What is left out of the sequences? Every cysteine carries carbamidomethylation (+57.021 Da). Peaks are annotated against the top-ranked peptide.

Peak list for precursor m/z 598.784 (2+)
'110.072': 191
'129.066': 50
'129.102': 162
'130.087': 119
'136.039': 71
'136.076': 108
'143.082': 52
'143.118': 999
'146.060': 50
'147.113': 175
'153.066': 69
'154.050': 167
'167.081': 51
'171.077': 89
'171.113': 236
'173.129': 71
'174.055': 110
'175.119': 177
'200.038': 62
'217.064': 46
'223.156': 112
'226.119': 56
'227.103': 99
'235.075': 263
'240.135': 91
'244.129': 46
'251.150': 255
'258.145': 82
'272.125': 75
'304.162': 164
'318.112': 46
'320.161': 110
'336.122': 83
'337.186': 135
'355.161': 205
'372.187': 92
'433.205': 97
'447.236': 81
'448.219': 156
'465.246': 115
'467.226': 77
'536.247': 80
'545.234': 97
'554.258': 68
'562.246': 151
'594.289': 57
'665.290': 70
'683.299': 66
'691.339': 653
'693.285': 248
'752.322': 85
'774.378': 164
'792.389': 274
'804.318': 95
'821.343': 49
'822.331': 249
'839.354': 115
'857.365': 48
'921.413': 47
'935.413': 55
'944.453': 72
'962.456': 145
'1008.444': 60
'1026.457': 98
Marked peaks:
129.102: y1-H2O
130.087: y1-NH3
143.118: a2
147.113: y1
171.113: b2
217.064: SM[+15.9949]-H2O internal
227.103: PE internal
235.075: SM[+15.9949] internal
240.135: b3-H2O
258.145: b3
318.112: SM[+15.9949]T-H2O internal
320.161: y2-NH3
336.122: SM[+15.9949]T internal
337.186: y2
355.161: PEQ internal
447.236: y3-H2O
448.219: y3-NH3
465.246: y3
545.234: PEQW[+3.9949] internal
594.289: y4
691.339: y5
774.378: y6-H2O
792.389: y6
921.413: y7-H2O
962.456: y8-CH4SO
1008.444: y8-H2O
1026.457: y8
Call: GISM[+15.9949]TPEQW[+3.9949]K, probability 90%
Mods: oxidation on M4 and oxidation to kynurenine on W9 | Chemical formula: C51H81N13O18S | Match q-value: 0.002 | Taxon: Spodoptera frugiperda | Precursor neutral mass: 1195.553 Da | Order not shown by the fragments: G1-I2

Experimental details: The study's record names Spodoptera frugiperda and Trichoplusia ni. The sample: strain: Sf21; material: cells; extract: tryptic peptides, high pH reversed-phase prefractionated; method: MaxQuant Andromeda peak list, HCD FTMS. For digestion, trypsin was used. The software merged each recognised isotope cluster into one peak at charge 1.